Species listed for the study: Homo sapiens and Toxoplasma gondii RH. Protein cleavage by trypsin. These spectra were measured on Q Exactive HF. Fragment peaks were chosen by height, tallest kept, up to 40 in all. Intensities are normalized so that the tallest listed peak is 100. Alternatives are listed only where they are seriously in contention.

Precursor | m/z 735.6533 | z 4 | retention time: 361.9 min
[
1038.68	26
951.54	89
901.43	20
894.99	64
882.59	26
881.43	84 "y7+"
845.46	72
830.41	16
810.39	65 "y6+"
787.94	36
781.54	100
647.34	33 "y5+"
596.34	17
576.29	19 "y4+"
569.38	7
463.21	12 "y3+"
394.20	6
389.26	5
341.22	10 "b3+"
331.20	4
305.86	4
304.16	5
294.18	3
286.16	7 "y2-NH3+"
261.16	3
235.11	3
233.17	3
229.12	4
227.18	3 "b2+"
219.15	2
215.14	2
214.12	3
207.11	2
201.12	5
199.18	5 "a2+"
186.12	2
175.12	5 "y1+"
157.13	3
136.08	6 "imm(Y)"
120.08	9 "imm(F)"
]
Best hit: LLNVAAEALKDKNFTVAFLAYALC[+57.0215]QR (0.90)
Modifications: carbamidomethylation on C24
Chemical formula: C134H215N35O37S
Monoisotopic mass: 2938.5739 Da
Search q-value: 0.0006
Species: Toxoplasma gondii
Residues whose order the peaks leave open: V4-L19, C24-Q25